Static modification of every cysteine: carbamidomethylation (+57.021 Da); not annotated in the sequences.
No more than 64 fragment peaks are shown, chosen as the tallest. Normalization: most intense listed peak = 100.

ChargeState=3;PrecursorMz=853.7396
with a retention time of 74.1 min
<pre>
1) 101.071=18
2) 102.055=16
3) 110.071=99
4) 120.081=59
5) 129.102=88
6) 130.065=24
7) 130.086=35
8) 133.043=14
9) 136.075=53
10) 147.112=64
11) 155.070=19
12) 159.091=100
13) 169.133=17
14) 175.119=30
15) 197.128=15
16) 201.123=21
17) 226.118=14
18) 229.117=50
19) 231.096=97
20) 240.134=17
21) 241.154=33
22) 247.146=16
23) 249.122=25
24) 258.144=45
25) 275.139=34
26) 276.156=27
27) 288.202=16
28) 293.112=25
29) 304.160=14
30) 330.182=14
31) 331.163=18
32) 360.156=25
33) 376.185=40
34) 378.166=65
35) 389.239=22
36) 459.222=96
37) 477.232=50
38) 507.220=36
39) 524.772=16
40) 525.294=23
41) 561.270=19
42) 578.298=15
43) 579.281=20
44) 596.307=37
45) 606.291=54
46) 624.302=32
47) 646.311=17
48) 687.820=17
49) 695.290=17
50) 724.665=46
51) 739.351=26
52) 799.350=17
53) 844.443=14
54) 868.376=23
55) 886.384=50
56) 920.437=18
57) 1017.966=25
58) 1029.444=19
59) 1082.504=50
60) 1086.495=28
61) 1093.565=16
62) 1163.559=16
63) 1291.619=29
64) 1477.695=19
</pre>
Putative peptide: (+27.99)-FVIHCNSPVWGADKCEELLEK
Est. probability: 0.65
Other candidates: other, probability 0.35
Matched peaks:
102.055  imm E
110.071  imm H
120.081  imm F
129.102  y1-H2O+
130.086  y1-NH3+
133.043  imm C(cam)
147.112  y1+
159.091  imm W
169.133  int PV-CO
197.128  int PV
247.146  a2+
258.144  y2-H2O+
275.139  b2+
276.156  y2+
389.239  y3+
524.772  y8++
646.311  y11++
724.665  y18+++
739.351  y12++
799.350  b6+
868.376  b7-H2O+
886.384  b7+
920.437  y7+
1017.966  y17++
1029.444  b17++
1082.504  b9+
1086.495  y18++
1163.559  y9+
1291.619  y11+
1477.695  y12+

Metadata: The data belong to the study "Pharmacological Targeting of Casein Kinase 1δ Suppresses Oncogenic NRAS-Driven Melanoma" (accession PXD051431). Sample species: Homo sapiens. The sample: material: cells; treatment: bait: FLAG-S-USP46; extract: tandem affinity purification (anti-FLAG then S-protein). Cleavage enzyme: trypsin. MS instrument: Q Exactive | fragmentation: HCD.